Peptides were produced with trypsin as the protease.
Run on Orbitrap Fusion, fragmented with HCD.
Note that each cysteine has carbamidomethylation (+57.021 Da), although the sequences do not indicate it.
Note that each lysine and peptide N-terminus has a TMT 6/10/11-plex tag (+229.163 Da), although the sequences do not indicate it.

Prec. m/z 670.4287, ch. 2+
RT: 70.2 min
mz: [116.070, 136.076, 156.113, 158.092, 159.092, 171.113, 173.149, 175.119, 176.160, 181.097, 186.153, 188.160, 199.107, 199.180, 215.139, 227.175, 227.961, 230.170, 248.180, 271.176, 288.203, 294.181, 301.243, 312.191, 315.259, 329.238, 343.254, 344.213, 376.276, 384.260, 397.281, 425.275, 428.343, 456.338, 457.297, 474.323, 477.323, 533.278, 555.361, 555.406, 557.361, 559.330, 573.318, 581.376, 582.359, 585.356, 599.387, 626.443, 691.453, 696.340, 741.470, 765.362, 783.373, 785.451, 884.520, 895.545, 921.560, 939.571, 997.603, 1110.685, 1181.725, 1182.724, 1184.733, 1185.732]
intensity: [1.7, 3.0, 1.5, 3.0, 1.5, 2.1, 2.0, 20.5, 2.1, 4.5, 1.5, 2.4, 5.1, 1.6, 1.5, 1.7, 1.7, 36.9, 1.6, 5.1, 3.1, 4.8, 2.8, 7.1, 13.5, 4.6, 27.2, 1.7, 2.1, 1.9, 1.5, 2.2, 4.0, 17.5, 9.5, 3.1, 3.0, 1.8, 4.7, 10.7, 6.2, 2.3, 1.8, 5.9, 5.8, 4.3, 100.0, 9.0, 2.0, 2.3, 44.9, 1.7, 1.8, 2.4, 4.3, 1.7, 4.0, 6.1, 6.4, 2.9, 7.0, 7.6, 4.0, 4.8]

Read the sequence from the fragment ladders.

Precursor at m/z 670.4287 and 2+, hence neutral mass 1338.843 Da.

With water plus a proton (19.018) as the starting point, the y ladder from the C-terminus reads:
y1 175.119: +156.101 = R
y2 288.203: +113.084 = L/I
y? 599.387: +311.184 = a gap, not read here
y? 785.451: +186.064 = a gap that may be W, or A + D, or E + G (this step gives no order)
y? 884.520: +99.069 = V
y? 997.603: +113.083 = L/I
Gap from the last y ion to MH+: 342.25 = L/I with the terminal +229.16

Start at 1.007 (a proton) and follow the b series from the N-terminus:
b1 343.254: +342.247 = L/I with the terminal +229.16
b2 456.338: +113.084 = L/I
b3 555.406: +99.068 = V
b4 626.443: +71.037 = A
b5 741.470: +115.027 = D
b7 939.571: +198.101 = a gap that may be P + T (this step gives no order)
Gap between the last b ion and the whole peptide (MH+, less water): 382.27 = a gap, not read here

The complement of y 288.203 lies 113.08 from b 939.571: L/I

So far the sequence reads LLVAD<198.101>LLR, with masses in place of the unread parts. Any L could be I.

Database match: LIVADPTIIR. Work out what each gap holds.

198.101 = PT (calculated 198.100)
Peptide mass: 1338.844 Da (calculated).

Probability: 99%
Labelled peaks: 158.09 is y1-NH3 | 171.11 is int VA | 175.12 is y1 | 181.10 is int PT-H2O | 199.11 is int PT | 199.18 is int II-CO | 215.14 is int TI | 227.18 is int II | 230.17 is cleaved tag | 271.18 is y2-NH3 | 288.20 is y2 | 294.18 is int PTI-H2O | 312.19 is int PTI | 315.26 is a1 | 343.25 is b1 | 384.26 is y3-NH3 | 425.28 is int PTII | 428.34 is a2 | 456.34 is b2 | 555.41 is b3 | 581.38 is y5-H2O | 582.36 is y5-NH3 | 599.39 is y5 | 626.44 is b4 | 741.47 is b5 | 785.45 is y7 | 884.52 is y8 | 921.56 is b7-H2O | 939.57 is b7 | 997.60 is y9